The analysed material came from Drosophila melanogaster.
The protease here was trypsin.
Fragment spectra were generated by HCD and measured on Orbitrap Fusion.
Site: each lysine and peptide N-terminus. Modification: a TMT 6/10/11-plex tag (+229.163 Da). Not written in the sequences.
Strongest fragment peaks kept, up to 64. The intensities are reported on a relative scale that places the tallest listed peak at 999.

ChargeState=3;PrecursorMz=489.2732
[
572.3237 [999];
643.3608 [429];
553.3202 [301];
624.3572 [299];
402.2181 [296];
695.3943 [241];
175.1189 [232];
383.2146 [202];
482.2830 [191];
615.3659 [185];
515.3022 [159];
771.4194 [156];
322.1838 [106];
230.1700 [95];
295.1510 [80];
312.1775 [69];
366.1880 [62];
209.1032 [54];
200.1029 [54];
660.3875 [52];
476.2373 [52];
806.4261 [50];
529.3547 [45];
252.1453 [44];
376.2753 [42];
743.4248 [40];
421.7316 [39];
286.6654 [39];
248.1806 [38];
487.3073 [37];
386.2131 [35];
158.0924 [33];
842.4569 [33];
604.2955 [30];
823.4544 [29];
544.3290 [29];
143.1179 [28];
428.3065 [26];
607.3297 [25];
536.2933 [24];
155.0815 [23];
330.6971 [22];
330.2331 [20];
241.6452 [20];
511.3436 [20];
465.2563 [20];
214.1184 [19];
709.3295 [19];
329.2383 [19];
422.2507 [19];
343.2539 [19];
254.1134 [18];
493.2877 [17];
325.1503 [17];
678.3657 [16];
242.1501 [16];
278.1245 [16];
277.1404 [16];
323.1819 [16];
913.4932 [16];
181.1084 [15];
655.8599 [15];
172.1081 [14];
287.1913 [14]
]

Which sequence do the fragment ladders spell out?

The precursor's neutral mass is 1464.798 Da, given m/z 489.2732 and charge 3+.

y series from the C-terminal end, starting value H2O + H+ (19.018):
y1 175.1189: +156.1011 = R
y2 312.1775: +137.0586 = H
y3 383.2146: +71.0371 = A
y4 482.2830: +99.0684 = V
y5 553.3202: +71.0372 = A
y6 624.3572: +71.0370 = A
y7 695.3943: +71.0371 = A
y8 823.4544: +128.0601 = Q
Final y -> MH+: 642.35 = a gap (residues unknown)

b series | from N-terminus | start H+ (1.007):
b1 287.1913: +286.1840 = G with the terminal +229.16
b2 402.2181: +115.0268 = D
b3 515.3022: +113.0841 = L/I
b4 572.3237: +57.0215 = G
b5 643.3608: +71.0371 = A
b6 771.4194: +128.0586 = Q
b7 842.4569: +71.0375 = A
b8 913.4932: +71.0363 = A

The matched peptide is GDLGAQAAAVAHR, calculated mass 1464.800 Da. Note that the steps do not separate L from I.

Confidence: 99%
Identified fragments:
158.0924  y(1)-NH3
172.1081  internal-AQ-CO
175.1189  y(1)
181.1084  internal-AH-CO
200.1029  internal-AQ
209.1032  internal-AH
214.1184  internal-AAA
230.1700  intact tag
241.6452  y(4)++
242.1501  internal-LGA
287.1913  b(1)
295.1510  y(2)-NH3
312.1775  y(2)
366.1880  y(3)-NH3
383.2146  y(3)
402.2181  b(2)
465.2563  y(4)-NH3
482.2830  y(4)
487.3073  a(3)
515.3022  b(3)
536.2933  y(5)-NH3
544.3290  a(4)
553.3202  y(5)
572.3237  b(4)
607.3297  y(6)-NH3
615.3659  a(5)
624.3572  y(6)
643.3608  b(5)
678.3657  y(7)-NH3
695.3943  y(7)
743.4248  a(6)
771.4194  b(6)
806.4261  y(8)-NH3
823.4544  y(8)
842.4569  b(7)
913.4932  b(8)